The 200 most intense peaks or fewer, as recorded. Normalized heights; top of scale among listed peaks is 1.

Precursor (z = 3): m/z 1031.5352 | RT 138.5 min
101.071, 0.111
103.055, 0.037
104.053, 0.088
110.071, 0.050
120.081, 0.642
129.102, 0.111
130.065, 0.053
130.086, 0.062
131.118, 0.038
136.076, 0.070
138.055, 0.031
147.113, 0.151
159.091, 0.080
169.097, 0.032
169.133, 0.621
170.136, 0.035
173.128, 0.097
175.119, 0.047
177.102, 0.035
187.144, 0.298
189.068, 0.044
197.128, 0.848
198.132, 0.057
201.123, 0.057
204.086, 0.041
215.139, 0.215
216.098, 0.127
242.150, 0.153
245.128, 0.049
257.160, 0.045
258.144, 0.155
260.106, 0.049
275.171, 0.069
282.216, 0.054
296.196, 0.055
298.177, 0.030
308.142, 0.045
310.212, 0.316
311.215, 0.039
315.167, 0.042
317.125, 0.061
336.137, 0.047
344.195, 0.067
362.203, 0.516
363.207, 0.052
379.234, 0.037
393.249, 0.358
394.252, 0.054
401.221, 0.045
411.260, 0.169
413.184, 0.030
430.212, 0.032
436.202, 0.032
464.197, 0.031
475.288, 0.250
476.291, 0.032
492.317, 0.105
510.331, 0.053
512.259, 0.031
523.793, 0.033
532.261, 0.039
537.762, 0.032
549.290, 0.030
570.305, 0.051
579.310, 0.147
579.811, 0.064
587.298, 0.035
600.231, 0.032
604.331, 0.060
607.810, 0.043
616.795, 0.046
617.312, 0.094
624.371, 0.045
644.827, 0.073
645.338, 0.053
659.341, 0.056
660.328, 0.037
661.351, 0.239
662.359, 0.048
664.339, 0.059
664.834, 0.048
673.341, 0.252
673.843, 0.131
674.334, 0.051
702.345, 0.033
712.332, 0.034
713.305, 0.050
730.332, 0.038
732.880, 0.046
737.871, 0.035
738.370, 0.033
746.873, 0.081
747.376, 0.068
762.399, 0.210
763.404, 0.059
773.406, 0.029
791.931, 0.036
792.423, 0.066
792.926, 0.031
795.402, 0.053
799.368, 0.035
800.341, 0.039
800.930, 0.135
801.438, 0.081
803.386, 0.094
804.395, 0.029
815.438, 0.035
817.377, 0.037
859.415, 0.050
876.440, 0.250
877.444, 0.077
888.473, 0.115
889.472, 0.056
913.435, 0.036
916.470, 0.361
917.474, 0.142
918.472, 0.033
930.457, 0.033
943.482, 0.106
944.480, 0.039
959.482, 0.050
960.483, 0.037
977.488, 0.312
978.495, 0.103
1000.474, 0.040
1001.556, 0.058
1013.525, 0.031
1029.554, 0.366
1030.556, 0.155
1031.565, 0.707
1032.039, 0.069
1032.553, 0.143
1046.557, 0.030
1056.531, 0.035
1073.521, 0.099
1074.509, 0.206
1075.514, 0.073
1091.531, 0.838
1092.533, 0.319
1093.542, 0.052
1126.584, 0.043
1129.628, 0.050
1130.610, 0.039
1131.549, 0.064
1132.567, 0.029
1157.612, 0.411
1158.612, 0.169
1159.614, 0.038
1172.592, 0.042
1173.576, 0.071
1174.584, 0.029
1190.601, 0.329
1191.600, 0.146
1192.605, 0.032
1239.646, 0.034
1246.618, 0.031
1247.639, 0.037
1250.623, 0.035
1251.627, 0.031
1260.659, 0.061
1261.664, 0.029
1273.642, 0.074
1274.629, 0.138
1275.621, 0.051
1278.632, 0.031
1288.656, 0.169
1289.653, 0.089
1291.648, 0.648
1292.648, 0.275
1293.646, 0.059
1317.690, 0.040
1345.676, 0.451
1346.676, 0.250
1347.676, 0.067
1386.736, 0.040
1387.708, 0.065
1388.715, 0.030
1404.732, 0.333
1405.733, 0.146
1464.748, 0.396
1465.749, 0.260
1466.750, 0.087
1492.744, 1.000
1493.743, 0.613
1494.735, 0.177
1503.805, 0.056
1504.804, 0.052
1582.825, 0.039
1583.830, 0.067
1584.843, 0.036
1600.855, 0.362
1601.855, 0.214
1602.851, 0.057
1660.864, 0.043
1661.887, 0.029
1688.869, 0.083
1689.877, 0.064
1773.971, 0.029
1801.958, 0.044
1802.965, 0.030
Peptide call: TIMDRWILQMGFPVITVNTNTGEISQK, secure
Formula: C137H222N36O41S2
Precursor mass error: +0.1 ppm
Matched intensity: 79%
Organism: Mus musculus
Stretches of unproven order: T1-I2, M3-R5
Interpreted peaks:
147.113  y1
275.171  y2
362.203  y3
475.288  y4
604.331  y5
661.351  y6
762.399  y7
876.440  y8
977.488  y9
1091.531  y10
1190.601  y11
1291.648  y12
1404.732  y13
1503.805  y14
1600.855  y15
800.930  y15(2+)
215.139  b2
617.312  b5
803.386  b6
916.470  b7
1029.554  b8
1157.612  b9
579.310  b9(2+)
1288.656  b10
644.827  b10(2+)
1345.676  b11
673.341  b11(2+)
1492.744  b12
746.873  b12(2+)
795.402  b13(2+)
1688.869  b14
1801.958  b15
129.102  y1-18
130.086  y1-17
257.160  y2-18
258.144  y2-17
344.195  y3-18
587.298  y5-17
859.415  y8-17
430.212  y8-17(2+)
959.482  y9-18
1073.521  y10-18
1074.509  y10-17
1172.592  y11-18
1173.576  y11-17
1273.642  y12-18
1274.629  y12-17
1387.708  y13-17
1583.830  y15-17
791.931  y15-18(2+)
792.423  y15-17(2+)
197.128  b2-18
570.305  b9-18(2+)
664.339  b11-18(2+)
737.871  b12-18(2+)
943.482  b16-17(2+)
1464.748  b26-18(2+)
187.144  a2
888.473  a7
1001.556  a8
1260.659  a10
1660.864  a14
173.128  int TV-28
189.068  int MG
201.123  int TV
216.098  int NT
242.150  int LQ
245.128  int FP
260.106  int QM
310.212  int PVI
315.167  int TVN
317.125  int QMG
336.137  int MGF
401.221  int GFPV
411.260  int PVIT
464.197  int QMGF
510.331  int PVITV
624.371  int PVITVN
101.071  immonium Q
104.053  immonium M
120.081  immonium F
159.091  immonium W
198.132  b2-18+i
311.215  int PVI+i
363.207  y3+i
476.291  y4+i
579.811  b9(2+)+i
662.359  y6+i
673.843  b11(2+)+i
738.370  b12-18(2+)+i
747.376  b12(2+)+i
763.404  y7+i
792.926  y15-17(2+)+i
801.438  y15(2+)+i
804.395  b6+i
877.444  y8+i
889.472  a7+i
917.474  b7+i
918.472  b7+2i
960.483  y9-18+i
978.495  y9+i
1030.556  b8+i
1075.514  y10-17+i
1092.533  y10+i
1093.542  y10+2i
1158.612  b9+i
1159.614  b9+2i
1174.584  y11-17+i
1191.600  y11+i
1192.605  y11+2i
1261.664  a10+i
1275.621  y12-17+i
1289.653  b10+i
1292.648  y12+i
1293.646  y12+2i
1346.676  b11+i
1347.676  b11+2i
1388.715  y13-17+i
1405.733  y13+i
1493.743  b12+i
1494.735  b12+2i
1504.804  y14+i
1584.843  y15-17+i
1601.855  y15+i
1602.851  y15+2i
1689.877  b14+i
1802.965  b15+i

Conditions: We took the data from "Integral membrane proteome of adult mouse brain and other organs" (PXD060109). This one is from Mus musculus. The sample: genotype: wild type; material: intestine; extract: integral membrane fraction (carbonate-extracted); time: adult. enzyme=trypsin.